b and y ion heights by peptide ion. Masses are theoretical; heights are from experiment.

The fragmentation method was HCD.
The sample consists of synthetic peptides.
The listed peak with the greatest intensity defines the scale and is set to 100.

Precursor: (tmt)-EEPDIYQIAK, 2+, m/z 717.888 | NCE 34
813.419; 100 [b5]
700.335; 77 [b4]
976.482; 48 [b6]
1104.541; 46 [b7]
218.150; 36 [y2]
147.113; 23 [y1]
488.255; 22 [b2]
331.234; 14 [y3]
359.213; 8 [b1]
1217.625; 7 [b8]
459.293; 5 [y4]
1076.562; 5 [y9]

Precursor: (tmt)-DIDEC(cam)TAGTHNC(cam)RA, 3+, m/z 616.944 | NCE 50
573.308; 100 [b3]
345.197; 50 [b1]
458.281; 27 [b2]
702.351; 26 [b4]
520.230; 17 [y4]
815.358; 10 [y7]
406.187; 7 [y3]
329.148; 6 [y5^2]
657.289; 6 [y5]
862.381; 5 [b5]
886.395; 4 [y8]
246.156; 3 [y2]
758.336; 3 [y6]
408.182; 1 [y7^2]
963.429; 1 [b6]

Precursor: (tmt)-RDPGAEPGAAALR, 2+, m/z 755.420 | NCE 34
501.298; 100 [b2]
1009.543; 76 [y11]
655.389; 57 [y7]
175.119; 36 [y1]
386.271; 30 [b1]
855.468; 29 [y9]
611.823; 17 [b11^2]
668.365; 13 [b12^2]
576.304; 11 [b10^2]
1124.569; 11 [y12]
1335.722; 7 [b12]
726.410; 5 [b5]
540.785; 4 [b9^2]
288.203; 3 [y2]
784.431; 3 [y8]
359.240; 2 [y3]
505.267; 2 [b8^2]
1222.638; 2 [b11]
428.238; 1 [y9^2]
430.277; 1 [y4]
912.490; 1 [y10]
1080.564; 1 [b9]
1151.601; 1 [b10]

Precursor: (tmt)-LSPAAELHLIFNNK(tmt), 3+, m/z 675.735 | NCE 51
798.456; 100 [b6]
430.286; 68 [b2]
669.413; 62 [b5]
598.376; 60 [b4]
343.254; 46 [b1]
911.540; 18 [b7]
376.276; 17 [y1]
490.319; 13 [y2]
604.362; 11 [y3]
751.430; 9 [y4]
864.514; 4 [y5]
527.339; 3 [b3]
977.598; 1 [y6]

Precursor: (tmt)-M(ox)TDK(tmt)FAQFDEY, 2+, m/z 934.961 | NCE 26
779.902; 100 [b9^2]
844.424; 66 [b10^2]
1276.641; 36 [y8]
648.855; 33 [b7^2]
593.280; 26 [b3]
722.389; 22 [b8^2]
1391.668; 11 [y9]
1492.716; 10 [y10]
584.825; 8 [b6^2]
549.307; 7 [b5^2]
1168.644; 6 [b6]
377.206; 5 [b1]
950.538; 4 [b4]
1097.607; 4 [b5]
478.253; 3 [b2]
1296.702; 3 [b7]
573.219; 2 [y4]
701.278; 2 [y5]
311.124; 1 [y2]

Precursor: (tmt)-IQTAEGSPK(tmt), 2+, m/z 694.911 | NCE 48
473.328; 100 [y2]
343.254; 79 [b1]
471.313; 49 [b2]
376.276; 30 [y1]
572.361; 26 [b3]
617.382; 20 [y4]
772.440; 19 [b5]
643.398; 17 [b4]
560.361; 9 [y3]
829.462; 9 [b6]
746.425; 7 [y5]
916.494; 7 [b7]
817.462; 5 [y6]
918.509; 5 [y7]

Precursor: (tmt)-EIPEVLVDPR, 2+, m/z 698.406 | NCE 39
272.172; 100 [y2]
359.213; 22 [b1]
472.297; 20 [b2]
175.119; 15 [y1]
698.392; 14 [b4]
1124.640; 11 [b8]
797.461; 6 [b5]
910.545; 4 [b6]
924.515; 2 [y8]
1009.613; 2 [b7]
569.350; 1 [b3]

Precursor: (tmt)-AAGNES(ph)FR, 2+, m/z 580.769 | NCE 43
175.119; 100 [y1]
543.309; 58 [b4]
301.207; 50 [b1]
322.187; 33 [y2]
372.244; 31 [b2]
429.266; 29 [b3]
672.351; 16 [b5]

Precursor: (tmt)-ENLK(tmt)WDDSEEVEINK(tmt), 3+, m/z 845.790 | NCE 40
376.276; 100 [y1]
680.369; 85 [b7^2]
490.319; 84 [y2]
622.856; 74 [b6^2]
852.928; 71 [b10^2]
603.403; 55 [y3]
359.213; 49 [b1]
732.445; 45 [y4]
473.256; 40 [b2]
586.340; 40 [b3]
788.406; 37 [b9^2]
472.302; 32 [b4^2]
831.514; 28 [y5]
966.983; 25 [b12^2]
1176.631; 25 [y8]
902.462; 21 [b11^2]
1089.599; 21 [y7]
943.598; 17 [b4]
723.885; 15 [b8^2]
960.556; 14 [y6]
1291.658; 13 [y9]
1359.731; 12 [b7]
1406.685; 10 [y10]
565.342; 8 [b5^2]
1244.704; 8 [b6]
1704.848; 7 [b10]
1592.764; 6 [y11]
1575.806; 5 [b9]
1023.525; 4 [b13^2]
1080.547; 4 [b14^2]

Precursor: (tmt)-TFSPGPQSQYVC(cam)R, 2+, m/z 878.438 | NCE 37
1191.557; 100 [y10]
565.318; 94 [b3]
331.218; 78 [b1]
175.119; 62 [y1]
478.286; 62 [b2]
1278.590; 41 [y11]
719.393; 38 [b5]
1425.658; 32 [y12]
1094.505; 23 [y9]
1037.483; 22 [y8]
812.372; 18 [y6]
335.150; 16 [y2]
944.504; 14 [b7]
1031.536; 13 [b8]
1581.757; 13 [b12]
597.281; 12 [y4]
1159.594; 12 [b9]
434.218; 9 [y3]
519.245; 9 [y8^2]
725.340; 9 [y5]
596.282; 8 [y10^2]
1322.658; 8 [b10]

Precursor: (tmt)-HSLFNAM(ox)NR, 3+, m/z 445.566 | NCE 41
454.261; 100 [b2]
367.229; 85 [b1]
184.118; 26 [b1^2]
175.119; 24 [y1]
567.345; 24 [b3]
227.634; 22 [b2^2]
289.162; 13 [y2]
507.234; 8 [y4]
621.277; 8 [y5]
436.197; 5 [y3]
254.121; 3 [y4^2]
714.414; 3 [b4]
284.176; 2 [b3^2]
768.346; 2 [y6]

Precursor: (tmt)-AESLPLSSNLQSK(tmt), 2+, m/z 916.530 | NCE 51
430.250; 100 [b2]
517.282; 68 [b3]
301.207; 55 [b1]
630.366; 20 [b4]
463.308; 10 [y2]
376.276; 9 [y1]
591.366; 3 [y3]
727.419; 2 [b5]
840.503; 1 [b6]

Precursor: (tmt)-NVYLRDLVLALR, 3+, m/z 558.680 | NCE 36
693.919; 100 [b10^2]
175.119; 82 [y1]
658.400; 63 [b9^2]
601.858; 42 [b8^2]
495.782; 41 [b6^2]
472.324; 38 [y4]
750.461; 35 [b11^2]
606.345; 34 [b3]
443.282; 32 [b2]
571.393; 31 [y5]
684.477; 31 [y6]
799.504; 27 [y7]
438.269; 20 [b5^2]
552.324; 15 [b7^2]
719.429; 14 [b4]
344.213; 13 [b1]
359.240; 13 [y3]
616.380; 10 [y10^2]
665.914; 9 [y11^2]
534.848; 5 [y9^2]
288.203; 4 [y2]
478.306; 4 [y8^2]